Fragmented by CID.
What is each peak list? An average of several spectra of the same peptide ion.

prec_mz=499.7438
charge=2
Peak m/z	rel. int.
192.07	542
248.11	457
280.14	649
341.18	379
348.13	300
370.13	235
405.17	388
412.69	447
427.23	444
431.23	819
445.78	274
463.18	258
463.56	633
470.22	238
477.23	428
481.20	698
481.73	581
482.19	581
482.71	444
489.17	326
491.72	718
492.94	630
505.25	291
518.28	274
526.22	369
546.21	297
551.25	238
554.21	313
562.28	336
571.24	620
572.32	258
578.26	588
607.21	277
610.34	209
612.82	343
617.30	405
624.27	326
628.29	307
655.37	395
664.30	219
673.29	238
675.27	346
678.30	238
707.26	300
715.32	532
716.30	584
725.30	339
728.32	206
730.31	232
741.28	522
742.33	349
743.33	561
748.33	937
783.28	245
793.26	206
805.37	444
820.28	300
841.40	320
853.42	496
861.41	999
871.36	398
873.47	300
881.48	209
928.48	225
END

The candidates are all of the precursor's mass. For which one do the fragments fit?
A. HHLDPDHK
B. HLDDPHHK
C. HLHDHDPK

Choose B, HLDDPHHK.

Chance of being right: 99%
Annotation:
m/z 518.28: y4
m/z 748.33: y6
m/z 861.41: y7
m/z 431.23: y7++
m/z 481.20: b4
m/z 578.26: b5
m/z 715.32: b6
m/z 730.31: y6-H2O
m/z 463.18: b4-H2O